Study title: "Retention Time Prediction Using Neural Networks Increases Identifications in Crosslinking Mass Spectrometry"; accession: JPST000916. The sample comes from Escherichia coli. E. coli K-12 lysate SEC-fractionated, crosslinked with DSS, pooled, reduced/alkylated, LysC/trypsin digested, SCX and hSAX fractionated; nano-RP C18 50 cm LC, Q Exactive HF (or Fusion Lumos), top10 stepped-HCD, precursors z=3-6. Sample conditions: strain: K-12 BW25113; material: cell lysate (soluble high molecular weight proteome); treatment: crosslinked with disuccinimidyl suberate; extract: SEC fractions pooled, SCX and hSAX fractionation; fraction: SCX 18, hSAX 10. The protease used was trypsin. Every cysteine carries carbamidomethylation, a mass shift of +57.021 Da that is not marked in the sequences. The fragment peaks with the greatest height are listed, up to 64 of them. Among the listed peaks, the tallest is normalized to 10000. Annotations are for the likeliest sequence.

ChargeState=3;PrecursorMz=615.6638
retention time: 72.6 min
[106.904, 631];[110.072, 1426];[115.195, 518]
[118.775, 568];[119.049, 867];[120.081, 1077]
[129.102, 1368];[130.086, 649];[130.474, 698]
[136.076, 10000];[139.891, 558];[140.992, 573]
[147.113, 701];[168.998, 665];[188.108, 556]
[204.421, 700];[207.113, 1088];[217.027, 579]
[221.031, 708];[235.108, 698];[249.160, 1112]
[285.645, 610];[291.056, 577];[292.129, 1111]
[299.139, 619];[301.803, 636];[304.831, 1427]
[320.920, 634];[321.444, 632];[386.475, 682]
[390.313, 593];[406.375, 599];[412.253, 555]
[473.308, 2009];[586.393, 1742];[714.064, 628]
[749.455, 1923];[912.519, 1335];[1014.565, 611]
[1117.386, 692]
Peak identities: y1 +K at 147.113 | y5 at 473.308 | y6 +I at 586.393 | y7 +Y at 749.455 | y8 +Y at 912.519 | b2 +YA at 235.108 | b3 +G at 292.129 | y1-H2O at 129.102 | y1-NH3 at 130.086 | a2 at 207.113 | Y immonium at 136.076
Candidates:
1. YAGLSEQALYYIGGVIK - 0.90
Modified residues: none
Chemical formula: C87H133N19O25
Theoretical neutral mass: 1843.9720 Da
Precursor error: -1.3 ppm
Backbone bonds with an ion: 7 of 16
Protein match: Glutamine synthetase (glnA, P0A9C7)
Residues: 288-304
Observed mass: 1843.970 Da